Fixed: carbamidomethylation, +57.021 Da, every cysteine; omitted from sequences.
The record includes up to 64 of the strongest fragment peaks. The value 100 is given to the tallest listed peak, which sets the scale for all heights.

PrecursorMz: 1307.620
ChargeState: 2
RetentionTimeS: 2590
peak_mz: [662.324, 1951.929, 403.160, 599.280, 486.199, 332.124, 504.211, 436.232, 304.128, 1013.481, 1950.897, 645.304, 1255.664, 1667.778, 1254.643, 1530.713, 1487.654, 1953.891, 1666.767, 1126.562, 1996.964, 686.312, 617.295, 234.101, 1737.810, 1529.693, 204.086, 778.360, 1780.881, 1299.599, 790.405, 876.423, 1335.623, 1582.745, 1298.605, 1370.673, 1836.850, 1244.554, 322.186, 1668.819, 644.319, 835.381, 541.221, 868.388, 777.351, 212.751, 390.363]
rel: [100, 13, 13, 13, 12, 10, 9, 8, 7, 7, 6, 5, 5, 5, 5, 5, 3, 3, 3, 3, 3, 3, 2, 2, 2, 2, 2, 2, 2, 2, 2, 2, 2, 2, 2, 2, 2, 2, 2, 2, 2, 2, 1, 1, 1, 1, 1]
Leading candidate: [Acetyl]-TFSQLSELHCDKLHVDPENFR
Assignment confidence: confident
Mods: acetylation on the N-terminus
Formula: C114H172N32O37S
Theoretical neutral mass: 2613.2282 Da
Matched intensity: 52%
Cleavages seen: 11 of 20
Taxon: Homo sapiens
Interpreted peaks: 322.186 = y(2) | 436.232 = y(3) | 541.221 = internal-HCDK | 644.319 = y(5)-H2O | 645.304 = y(5)-NH3 | 662.324 = y(5) | 777.351 = y(6) | 835.381 = b(7) | 876.423 = y(7) | 1013.481 = y(8) | 1126.562 = y(9) | 1254.643 = y(10) | 1298.605 = prec-H2O^2 | 1529.693 = y(12) | 1666.767 = y(13) | 1667.778 = y(13)+i

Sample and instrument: Material from Homo sapiens was analysed. Sample details: material: lung tissue; clinical group: adjacent non-tumor lung; method: label-free LC-MS/MS, Q Exactive, basic reversed-phase fractionation; fraction: bRPLC fraction 12. Tandem mass spectra were obtained by HCD.